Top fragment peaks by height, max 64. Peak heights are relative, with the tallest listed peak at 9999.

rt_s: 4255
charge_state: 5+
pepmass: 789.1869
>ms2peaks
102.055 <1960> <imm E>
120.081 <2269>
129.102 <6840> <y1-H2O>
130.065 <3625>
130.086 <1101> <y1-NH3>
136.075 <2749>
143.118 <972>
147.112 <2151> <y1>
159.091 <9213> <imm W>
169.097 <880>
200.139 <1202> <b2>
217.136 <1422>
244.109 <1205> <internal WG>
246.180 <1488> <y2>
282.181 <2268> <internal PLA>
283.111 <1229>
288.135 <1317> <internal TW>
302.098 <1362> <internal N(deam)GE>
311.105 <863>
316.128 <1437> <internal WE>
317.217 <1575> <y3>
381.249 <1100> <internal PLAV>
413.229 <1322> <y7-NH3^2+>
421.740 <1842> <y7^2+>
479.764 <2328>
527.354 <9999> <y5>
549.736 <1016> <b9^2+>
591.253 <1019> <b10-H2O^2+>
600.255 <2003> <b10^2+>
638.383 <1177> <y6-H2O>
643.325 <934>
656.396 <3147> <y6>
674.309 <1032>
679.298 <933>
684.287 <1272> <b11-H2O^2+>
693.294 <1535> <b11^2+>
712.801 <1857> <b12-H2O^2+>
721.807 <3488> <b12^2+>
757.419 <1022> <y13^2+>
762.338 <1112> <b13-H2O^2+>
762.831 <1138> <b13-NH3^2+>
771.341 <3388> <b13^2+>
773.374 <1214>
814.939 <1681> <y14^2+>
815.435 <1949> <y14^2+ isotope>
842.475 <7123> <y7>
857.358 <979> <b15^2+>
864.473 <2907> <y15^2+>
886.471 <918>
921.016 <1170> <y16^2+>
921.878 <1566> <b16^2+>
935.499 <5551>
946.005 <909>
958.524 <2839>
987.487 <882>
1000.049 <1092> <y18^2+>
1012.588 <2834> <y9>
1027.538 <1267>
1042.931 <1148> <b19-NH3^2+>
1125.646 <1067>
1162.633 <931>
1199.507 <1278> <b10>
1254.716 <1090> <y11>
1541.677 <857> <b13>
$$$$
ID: AKHTQENC(cam)ETWGVN(deam)GETGTLVDMKELGIWEPLAVK
Chance of being right: 99%
PTMs: carbamidomethylation on C8 and deamidation on N14
Molecular formula: C172H269N45O57S2
Calculated monoisotopic mass: 3940.8975 Da
Share of listed intensity explained: 73%
Backbone bonds with an ion: 21 of 34
From protein: T-complex protein 1 subunit gamma (CCT3, P49368)
Protein positions: 468-502

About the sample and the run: The origin of the sample is Homo sapiens. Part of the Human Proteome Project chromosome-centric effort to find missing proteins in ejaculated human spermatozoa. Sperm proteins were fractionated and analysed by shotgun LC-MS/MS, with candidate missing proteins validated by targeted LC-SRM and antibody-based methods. Proteolysis was carried out with trypsin. MS2 fragmentation method: HCD.